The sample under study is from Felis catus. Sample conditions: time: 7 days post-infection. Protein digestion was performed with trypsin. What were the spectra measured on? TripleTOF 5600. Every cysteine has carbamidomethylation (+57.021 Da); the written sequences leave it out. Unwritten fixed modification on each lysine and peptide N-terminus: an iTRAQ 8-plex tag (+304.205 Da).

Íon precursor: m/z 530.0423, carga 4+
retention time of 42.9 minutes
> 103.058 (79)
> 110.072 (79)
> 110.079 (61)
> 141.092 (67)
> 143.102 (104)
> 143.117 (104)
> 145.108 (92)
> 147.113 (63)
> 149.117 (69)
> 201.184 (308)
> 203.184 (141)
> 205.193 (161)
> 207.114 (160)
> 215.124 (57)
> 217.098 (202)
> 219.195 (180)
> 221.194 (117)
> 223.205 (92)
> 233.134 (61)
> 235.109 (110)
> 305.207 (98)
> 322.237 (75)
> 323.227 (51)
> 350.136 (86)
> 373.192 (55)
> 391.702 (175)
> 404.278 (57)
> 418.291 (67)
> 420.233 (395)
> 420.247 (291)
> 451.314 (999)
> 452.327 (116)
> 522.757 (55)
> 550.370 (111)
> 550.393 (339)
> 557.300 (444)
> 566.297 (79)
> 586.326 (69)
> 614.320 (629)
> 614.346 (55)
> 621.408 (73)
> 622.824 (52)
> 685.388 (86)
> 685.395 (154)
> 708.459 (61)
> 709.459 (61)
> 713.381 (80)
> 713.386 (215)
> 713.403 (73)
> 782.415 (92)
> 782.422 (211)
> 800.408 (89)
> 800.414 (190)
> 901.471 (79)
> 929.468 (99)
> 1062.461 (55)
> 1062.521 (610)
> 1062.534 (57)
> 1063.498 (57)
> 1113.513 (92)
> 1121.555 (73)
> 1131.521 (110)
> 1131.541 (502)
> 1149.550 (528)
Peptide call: DHGVSFDSLFSAVK
Match confidence: secure, 99%
Modifications: only the fixed ones | Formula: C82[13C]14H149N23[15N]2O28 | Calculated mass: 2116.1414 Da | Matched intensity: 62% | Bonds covered: 10 of 13 | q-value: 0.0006 | Protein match: N-acetylated alpha-linked acidic dipeptidase 2 (NAALAD2, A0ABI7YRE8) | Location: 712-725 | Protein's organism: Felis catus
Peak assignments: 451.314: y1 +K, 550.393: y2 +V, 708.459: y4 +SA, 420.233: b1 +D, 557.300: b2 +H, 614.320: b3 +G, 713.386: b4 +V, 800.414: b5 +S, 1062.521: b7 +FD, 1149.550: b8 +S, 782.415: b5-H2O, 391.702: b5-H2O^2+, 929.468: b6-H2O, 522.757: b7-H2O^2+, 1131.541: b8-H2O, 622.824: b9-H2O^2+, 586.326: a3, 685.395: a4, 1121.555: a8, 207.114: internal SF-CO, 217.098: internal SF-H2O, 235.109: internal SF, 350.136: internal SFD, 110.072: H immonium